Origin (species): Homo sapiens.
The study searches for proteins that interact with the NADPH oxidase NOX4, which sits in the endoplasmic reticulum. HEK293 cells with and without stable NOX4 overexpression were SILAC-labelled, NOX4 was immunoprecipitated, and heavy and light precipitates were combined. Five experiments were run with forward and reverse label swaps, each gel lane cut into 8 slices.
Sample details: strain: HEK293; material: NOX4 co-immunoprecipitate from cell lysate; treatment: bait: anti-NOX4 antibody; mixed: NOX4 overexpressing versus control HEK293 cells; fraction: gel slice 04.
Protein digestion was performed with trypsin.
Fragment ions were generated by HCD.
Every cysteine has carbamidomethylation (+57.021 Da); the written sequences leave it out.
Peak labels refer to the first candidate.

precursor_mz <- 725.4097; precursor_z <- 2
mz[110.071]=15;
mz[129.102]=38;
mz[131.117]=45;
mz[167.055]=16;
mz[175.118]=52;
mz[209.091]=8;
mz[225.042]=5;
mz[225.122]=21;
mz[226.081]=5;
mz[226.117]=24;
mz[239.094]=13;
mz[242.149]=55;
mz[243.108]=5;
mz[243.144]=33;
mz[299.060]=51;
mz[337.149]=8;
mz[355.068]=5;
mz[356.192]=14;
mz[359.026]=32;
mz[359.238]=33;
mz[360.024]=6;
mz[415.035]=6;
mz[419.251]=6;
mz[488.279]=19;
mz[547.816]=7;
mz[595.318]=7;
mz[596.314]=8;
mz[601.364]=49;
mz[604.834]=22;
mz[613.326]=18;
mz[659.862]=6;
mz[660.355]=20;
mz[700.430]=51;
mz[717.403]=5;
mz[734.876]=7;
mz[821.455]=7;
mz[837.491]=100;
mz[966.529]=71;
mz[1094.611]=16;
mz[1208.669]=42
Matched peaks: 110.07 -> H immonium, 175.12 -> y(1), 225.12 -> b(2)-NH3, 242.15 -> b(2), 243.11 -> int QN, 243.14 -> int NK, 356.19 -> b(3), 359.24 -> y(3), 419.25 -> y(7)++, 488.28 -> y(4), 547.82 -> y(9)++, 595.32 -> b(5)-H2O, 596.31 -> y(10)-NH3++, 601.36 -> y(5), 604.83 -> y(10)++, 613.33 -> b(5), 659.86 -> y(11)-H2O++, 660.36 -> y(11)-NH3++, 700.43 -> y(6), 837.49 -> y(7), 966.53 -> y(8), 1094.61 -> y(9), 1208.67 -> y(10)
Candidate: LQNKEHVIEALR
Match confidence: 0.99
Elemental formula: C63H108N20O19
Calculated monoisotopic mass: 1448.8100 Da
Precursor error: -3.5 ppm
Bond coverage: 9 of 11
Measured neutral mass: 1448.805 Da
Order not shown by the fragments: L1-Q2, A10-L11